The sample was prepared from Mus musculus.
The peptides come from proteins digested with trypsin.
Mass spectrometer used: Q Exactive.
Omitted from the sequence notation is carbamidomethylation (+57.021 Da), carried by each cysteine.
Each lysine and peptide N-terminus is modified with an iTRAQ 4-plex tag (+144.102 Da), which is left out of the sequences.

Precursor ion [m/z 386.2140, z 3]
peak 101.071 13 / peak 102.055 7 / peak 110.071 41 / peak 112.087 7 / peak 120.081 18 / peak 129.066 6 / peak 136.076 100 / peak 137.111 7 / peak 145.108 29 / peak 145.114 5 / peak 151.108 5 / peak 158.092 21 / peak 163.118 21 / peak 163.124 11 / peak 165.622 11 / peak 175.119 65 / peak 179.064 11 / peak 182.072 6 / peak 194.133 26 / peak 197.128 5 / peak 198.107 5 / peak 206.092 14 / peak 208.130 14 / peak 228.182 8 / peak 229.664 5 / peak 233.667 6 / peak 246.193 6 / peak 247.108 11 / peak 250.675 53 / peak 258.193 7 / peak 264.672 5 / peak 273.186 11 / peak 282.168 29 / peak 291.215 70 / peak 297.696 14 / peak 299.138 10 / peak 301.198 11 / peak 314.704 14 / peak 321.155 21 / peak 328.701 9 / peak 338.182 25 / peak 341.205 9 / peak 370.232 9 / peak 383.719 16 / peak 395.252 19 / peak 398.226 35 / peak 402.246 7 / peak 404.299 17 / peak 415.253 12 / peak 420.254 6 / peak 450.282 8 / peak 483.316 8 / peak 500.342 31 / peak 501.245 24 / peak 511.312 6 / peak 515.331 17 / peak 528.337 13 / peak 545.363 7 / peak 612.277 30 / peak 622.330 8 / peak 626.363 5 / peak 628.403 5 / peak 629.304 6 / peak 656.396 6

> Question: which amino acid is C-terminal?
That is arginine (R).

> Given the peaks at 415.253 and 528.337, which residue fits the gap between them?
Observed 113.084, residue mass 113.084, matched to leucine or isoleucine (L/I).

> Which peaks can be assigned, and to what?
Imm-Y at 136.076; y(1) at 175.119; b(3)-17 at 398.226; a(4) at 500.342; y(4)-17 at 612.277; intact tag at 145.108; y(2) at 338.182; y(3) at 501.245; y(1)-17 at 158.092; y(2)-17 at 321.155; b(3)^2 at 208.130; b(4) at 528.337; Imm-Q at 101.071; b(3) at 415.253; b(5)^2 at 328.701; b(2)-17 at 341.205; Imm-R-17 at 112.087; y(4) at 629.304; b(5) at 656.396; b(4)-17 at 511.312; b(4)^2 at 264.672; b(1)^2 at 151.108; a(5) at 628.403

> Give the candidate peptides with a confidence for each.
{"RGGLQYYR": "firm, 99%"}

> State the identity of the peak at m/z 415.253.
The ion b(3) gives the peak at m/z 415.253; it corresponds to the first 3 residues (RGG), charge 1+.